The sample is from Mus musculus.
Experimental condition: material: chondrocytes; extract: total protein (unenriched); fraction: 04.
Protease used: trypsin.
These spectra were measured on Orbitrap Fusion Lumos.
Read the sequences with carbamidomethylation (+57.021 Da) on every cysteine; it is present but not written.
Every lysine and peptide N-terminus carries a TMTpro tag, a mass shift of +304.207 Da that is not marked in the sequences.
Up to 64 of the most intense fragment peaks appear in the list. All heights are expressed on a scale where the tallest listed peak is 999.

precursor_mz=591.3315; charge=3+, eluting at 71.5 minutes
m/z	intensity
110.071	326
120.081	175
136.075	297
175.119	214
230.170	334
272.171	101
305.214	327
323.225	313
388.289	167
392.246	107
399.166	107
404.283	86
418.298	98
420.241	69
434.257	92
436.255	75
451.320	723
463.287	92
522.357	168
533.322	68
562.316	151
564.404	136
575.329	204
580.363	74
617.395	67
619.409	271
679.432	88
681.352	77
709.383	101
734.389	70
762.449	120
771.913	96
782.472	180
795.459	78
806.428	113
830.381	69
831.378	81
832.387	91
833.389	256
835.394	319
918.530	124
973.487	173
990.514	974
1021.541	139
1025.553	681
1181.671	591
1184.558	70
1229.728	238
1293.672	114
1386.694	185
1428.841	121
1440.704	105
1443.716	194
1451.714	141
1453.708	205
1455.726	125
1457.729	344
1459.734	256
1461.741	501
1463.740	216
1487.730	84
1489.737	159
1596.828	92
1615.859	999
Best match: MRPWDYPAK
Certainty: 0.99
Close rivals: nothing close
Mods: only the fixed ones | Chemical formula: C70[13C]14H128N16[15N]4O19S | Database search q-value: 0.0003 | Organism: Mus musculus
Assignments:
136.075 → imm(Y)
305.214 → tag ion
399.166 → internal-PWD
436.255 → b1
451.320 → y1
522.357 → y2
575.329 → b2-NH3
619.409 → y3
782.472 → y4
973.487 → b5-NH3
990.514 → b5